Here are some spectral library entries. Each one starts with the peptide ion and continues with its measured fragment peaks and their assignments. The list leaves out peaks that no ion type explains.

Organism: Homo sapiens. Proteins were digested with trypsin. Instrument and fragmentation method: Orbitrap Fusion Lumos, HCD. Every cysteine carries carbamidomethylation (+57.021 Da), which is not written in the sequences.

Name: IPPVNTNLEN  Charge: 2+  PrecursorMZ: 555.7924
	mz[978.525]=38 b9
	mz[961.501]=11 b9-NH3
	mz[960.517]=3 b9-H2O
	mz[950.531]=7 a9
	mz[849.484]=43 b8
	mz[832.459]=8 b8-NH3
	mz[821.489]=8 a8
	mz[736.399]=67 b7
	mz[719.374]=11 b7-NH3
	mz[718.388]=9 b7-H2O
	mz[708.404]=9 a7
	mz[639.345]=4 internal-PVNTNL
	mz[623.313]=10 internal-PPVNTN
	mz[622.360]=8 b6
	mz[604.346]=5 b6-H2O
	mz[572.268]=4 y5-H2O
	mz[521.308]=12 b5
	mz[509.272]=8 internal-PPVNT
	mz[493.313]=3 a5
	mz[443.224]=5 internal-NTNL
	mz[408.224]=15 internal-PPVN
	mz[407.265]=10 b4
	mz[379.270]=4 a4
	mz[357.176]=6 y3-H2O
	mz[311.171]=3 internal-PVN
	mz[308.196]=3 b3
	mz[294.181]=14 internal-PPV
	mz[262.103]=9 y2
	mz[244.093]=35 y2-H2O
	mz[243.134]=9 internal-LE
	mz[216.098]=5 internal-NT
	mz[215.139]=3 internal-LE-CO
	mz[211.144]=12 b2
	mz[198.087]=4 internal-NT-H2O
	mz[183.149]=9 a2
	mz[133.061]=100 y1
Match confidence: 0.98

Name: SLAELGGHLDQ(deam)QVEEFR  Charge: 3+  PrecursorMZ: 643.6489
	mz[1415.658]=3 y12
	mz[1164.553]=19 y9
	mz[1051.470]=25 y8
	mz[936.442]=9 y7
	mz[864.913]=75 y15²⁺
	mz[856.406]=8 y15-NH3²⁺
	mz[855.907]=5 y15-H2O²⁺
	mz[829.390]=11 y14²⁺
	mz[820.390]=12 y14-H2O²⁺
	mz[807.402]=7 y6
	mz[764.873]=32 y13²⁺
	mz[708.332]=28 y12²⁺
	mz[679.819]=6 y11²⁺
	mz[679.342]=12 y5
	mz[651.309]=13 y10²⁺
	mz[580.273]=18 y4
	mz[451.230]=8 y3
	mz[401.202]=6 b4
	mz[365.193]=5 internal-LGGH
	mz[322.187]=15 y2
	mz[314.170]=4 internal-LAE
	mz[272.160]=14 b3
	mz[252.109]=6 internal-GGH
	mz[201.123]=42 b2
	mz[201.087]=11 internal-AE
	mz[183.113]=3 b2-H2O
	mz[175.119]=11 y1
	mz[173.128]=100 a2
	mz[173.092]=5 internal-AE-CO
	mz[120.081]=8 Imm-F
	mz[110.071]=4 Imm-H
Match confidence: 0.95